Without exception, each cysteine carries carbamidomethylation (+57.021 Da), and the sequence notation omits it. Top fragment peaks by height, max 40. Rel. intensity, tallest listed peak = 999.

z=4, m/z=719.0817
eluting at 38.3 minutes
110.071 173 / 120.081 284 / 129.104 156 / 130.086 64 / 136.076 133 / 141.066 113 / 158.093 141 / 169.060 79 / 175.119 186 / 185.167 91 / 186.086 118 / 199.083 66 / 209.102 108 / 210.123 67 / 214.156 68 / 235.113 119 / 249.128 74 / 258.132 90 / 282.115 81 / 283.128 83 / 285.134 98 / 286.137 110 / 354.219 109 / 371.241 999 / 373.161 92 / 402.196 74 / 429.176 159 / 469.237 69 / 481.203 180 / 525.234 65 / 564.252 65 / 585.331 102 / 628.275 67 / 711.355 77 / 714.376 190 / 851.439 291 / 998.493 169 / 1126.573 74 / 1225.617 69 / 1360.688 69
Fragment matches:
y1	175.12
y3	371.24
y5	585.33
y6	714.38
y7	851.44
y8	998.49
y9	1126.57
y11	1360.69
b2	186.09
y3-NH3	354.22
y4-NH3	469.24
b2-NH3	169.06
a2	158.09
int. FH	285.13
int. DGI	286.14
int. HEVD	481.20
imm H	110.07
imm F	120.08
imm Y	136.08
Proposed peptides:
* NADGIYTTDFEGQTSFQFHEVDPVR, 90%
Calculated mass: 2872.2940 Da; Matched intensity: 66%; Cleavages seen: 9 of 24; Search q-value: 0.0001; Protein match: Lipocalin/cytosolic fatty-acid binding domain-containing protein (LOC103347146, A0A5F9D7J5); Protein positions: 90-114; Precursor neutral mass: 2872.298 Da; Residues the ladder does not order: N1-A2, D3-T14, S15-F16, V21-D22, P23-V24

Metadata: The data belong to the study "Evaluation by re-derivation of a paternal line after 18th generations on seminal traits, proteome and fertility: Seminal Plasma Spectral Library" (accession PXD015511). Sample: Oryctolagus cuniculus. Experimental condition: strain: paternal line R; material: seminal plasma; extract: 1D SDS-PAGE gel slices, in-gel trypsin digest. Proteins were cut into peptides with trypsin. The data come from TripleTOF 5600.